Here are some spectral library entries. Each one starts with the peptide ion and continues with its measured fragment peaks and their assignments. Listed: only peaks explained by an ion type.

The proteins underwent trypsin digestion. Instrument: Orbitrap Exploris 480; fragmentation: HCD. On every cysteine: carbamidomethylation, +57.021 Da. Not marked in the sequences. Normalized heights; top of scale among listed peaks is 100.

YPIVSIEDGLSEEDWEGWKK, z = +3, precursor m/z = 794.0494
129.102,75 <y1-H2O>
130.086,19 <y1-NH3>
136.076,100 <Imm-Y>
147.113,31 <y1>
159.092,33 <Imm-W>
233.130,43 <a2>
258.145,7 <int(GLS)>
261.124,52 <b2>
275.208,19 <y2>
282.182,14 <int(IVS-H2O)>
300.191,8 <int(IVS)>
310.213,22 <int(PIV)>
374.209,31 <b3>
397.245,7 <int(PIVS)>
445.281,7 <a4>
473.276,14 <b4>
518.309,36 <y4>
560.308,10 <b5>
647.290,11 <y10++>
647.352,20 <y5>
732.344,7 <y12++>
833.429,36 <y6>
854.381,9 <y14++>
910.914,7 <y15++>
911.418,9 <y15++ isotope>
948.456,28 <y7>
954.433,28 <y16++>
974.483,20 <b9>
1003.971,24 <y17++>
1060.521,12 <y18++>
1077.496,34 <y8>
1188.530,7 <y9-H2O>
1206.545,26 <y9>
1275.552,8 <y10-H2O>
1293.574,60 <y10>
1463.680,13 <y12>
1578.713,10 <y13>
1707.756,7 <y14>
P(correct): 99%

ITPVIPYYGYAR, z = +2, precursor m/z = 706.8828
136.076,3 <Imm-Y>
175.119,4 <y1>
187.144,8 <a2>
197.128,56 <b2-H2O>
199.108,1 <int(TP)>
215.139,6 <b2>
233.129,2 <int(PY-CO)>
261.124,2 <int(PY)>
294.181,5 <b3-H2O>
298.176,4 <int(TPV)>
310.213,12 <int(PVI)>
312.192,1 <b3>
383.265,2 <a4>
411.260,5 <b4>
424.186,1 <int(PYY)>
445.213,8 <y7++>
466.240,2 <y4>
501.754,3 <y8++>
629.304,4 <y5>
792.366,5 <y6>
872.393,3 <y7-NH3>
889.419,100 <y7>
1002.504,18 <y8>
1101.573,5 <y9>
1198.625,18 <y10>
P(correct): 99%